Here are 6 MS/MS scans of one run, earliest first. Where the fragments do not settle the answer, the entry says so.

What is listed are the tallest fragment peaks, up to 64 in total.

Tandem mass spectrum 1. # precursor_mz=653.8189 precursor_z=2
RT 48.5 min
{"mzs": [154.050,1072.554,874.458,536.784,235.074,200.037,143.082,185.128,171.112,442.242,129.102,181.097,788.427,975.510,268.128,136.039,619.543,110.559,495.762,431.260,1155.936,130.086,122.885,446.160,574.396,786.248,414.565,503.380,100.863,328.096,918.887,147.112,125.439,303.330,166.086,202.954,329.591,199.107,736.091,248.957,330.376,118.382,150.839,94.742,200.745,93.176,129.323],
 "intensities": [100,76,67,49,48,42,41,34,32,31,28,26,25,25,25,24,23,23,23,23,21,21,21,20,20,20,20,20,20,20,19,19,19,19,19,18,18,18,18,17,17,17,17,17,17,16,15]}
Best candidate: SM(+15.99)PTSGALDNVAK
Posterior probability: 0.90
PTMs: oxidation on M2 | Precursor mass error: -0.2 ppm | Stretches of unproven order: S1-M2, S5-D9, N10-A12
Annotated peaks: 129.102 (y1-H2O+), 130.086 (y1-NH3+), 147.112 (y1+), 235.074 (b2+), 268.128 (b3-CH4SO+), 431.260 (y4+), 536.784 (y11++), 874.458 (y9+), 975.510 (y10+), 1072.554 (y11+)

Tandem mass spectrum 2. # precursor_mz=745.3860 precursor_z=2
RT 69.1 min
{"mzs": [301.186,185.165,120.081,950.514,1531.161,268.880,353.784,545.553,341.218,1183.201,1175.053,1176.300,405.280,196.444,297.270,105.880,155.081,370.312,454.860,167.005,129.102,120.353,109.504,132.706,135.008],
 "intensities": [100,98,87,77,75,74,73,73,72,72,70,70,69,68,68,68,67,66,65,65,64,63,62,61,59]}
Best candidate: KTAVTNQEYNPPK
Posterior probability: 0.60
Annotated peaks: 129.102 (y1-H2O+), 301.186 (b3+), 341.218 (y3+)

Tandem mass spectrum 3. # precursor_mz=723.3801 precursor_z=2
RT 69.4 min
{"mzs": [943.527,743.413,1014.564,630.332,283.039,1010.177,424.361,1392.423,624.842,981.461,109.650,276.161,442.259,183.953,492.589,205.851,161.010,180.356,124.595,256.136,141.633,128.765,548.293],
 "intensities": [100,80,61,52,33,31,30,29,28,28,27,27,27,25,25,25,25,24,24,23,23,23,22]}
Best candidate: LGC(+57.02)TASLLNNNIR
Posterior probability: 0.90
PTMs: carbamidomethylation on C3 | Precursor mass error: -0.0 ppm | Stretches of unproven order: L1-T4, S6-L7, N9-R13
Annotated peaks: 630.332 (y5+), 743.413 (y6+), 943.527 (y8+), 1014.564 (y9+)

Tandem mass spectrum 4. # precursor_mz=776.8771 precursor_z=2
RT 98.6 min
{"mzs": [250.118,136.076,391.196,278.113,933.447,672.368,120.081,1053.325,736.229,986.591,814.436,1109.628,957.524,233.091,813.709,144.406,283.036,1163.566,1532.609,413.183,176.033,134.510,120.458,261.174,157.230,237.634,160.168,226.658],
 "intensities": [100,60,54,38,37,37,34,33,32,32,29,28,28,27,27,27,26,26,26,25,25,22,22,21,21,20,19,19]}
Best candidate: NYLTQTC(+57.02)PEWLK
Posterior probability: 0.90
PTMs: carbamidomethylation on C7 | Precursor mass error: +0.3 ppm | Stretches of unproven order: N1-Y2, T4-Q5, T6-C7, P8-K12
Annotated peaks: 136.076 (immonium Y), 250.118 (a2+), 278.113 (b2+), 391.196 (b3+), 413.183 (internal PEW), 672.368 (y5+), 933.447 (y7+)

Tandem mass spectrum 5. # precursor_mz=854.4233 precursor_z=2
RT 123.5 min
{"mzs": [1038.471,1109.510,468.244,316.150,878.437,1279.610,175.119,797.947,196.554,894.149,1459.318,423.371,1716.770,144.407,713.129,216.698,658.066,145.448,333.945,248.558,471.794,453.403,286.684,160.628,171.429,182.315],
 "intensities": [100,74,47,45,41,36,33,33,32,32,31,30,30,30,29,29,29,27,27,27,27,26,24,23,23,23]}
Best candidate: SIDLGLAC(+57.02)GVESMSLR
Posterior probability: 0.90
PTMs: carbamidomethylation on C8 | Precursor mass error: -0.6 ppm | Stretches of unproven order: S1-D3, G5-L6, G9-L15
Annotated peaks: 175.119 (y1+), 316.150 (b3+), 468.244 (b5-H2O+), 878.437 (y8+), 1038.471 (y9+), 1109.510 (y10+), 1279.610 (y12+)

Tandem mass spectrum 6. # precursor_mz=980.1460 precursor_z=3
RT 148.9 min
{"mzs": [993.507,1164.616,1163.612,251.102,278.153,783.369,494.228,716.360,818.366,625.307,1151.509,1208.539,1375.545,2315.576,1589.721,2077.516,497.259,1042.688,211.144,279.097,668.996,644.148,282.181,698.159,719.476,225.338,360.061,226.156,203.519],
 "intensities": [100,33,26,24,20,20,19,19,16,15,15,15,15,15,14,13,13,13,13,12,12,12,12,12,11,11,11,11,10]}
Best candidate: DYLTSTHFWGPVANWGLPIAAFTDMK
Posterior probability: 0.90
PTMs: none | Precursor mass error: +0.1 ppm | Stretches of unproven order: D1-Y2, L3-H7, F8-W9, P11-N14, G16-L17, P18-I19, A20-F22, T23-D24, M25-K26
Annotated peaks: 211.144 (internal LP), 251.102 (a2+), 278.153 (y2+), 279.097 (b2+), 282.181 (internal PIA), 494.228 (y4+), 497.259 (y9++), 625.307 (internal PVANWG), 783.369 (y7+), 818.366 (b7+), 993.507 (y9+), 1151.509 (b9+), 1163.612 (y11+), 1164.616 (y11+ iso1), 1208.539 (b10+), 1589.721 (b14+)

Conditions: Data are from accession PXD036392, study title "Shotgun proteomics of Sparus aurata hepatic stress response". Derived from Sparus aurata. Recorded for this sample: material: liver; trial: net handling; time: 45 days. Peptides were produced with trypsin as the protease. Run on Q Exactive.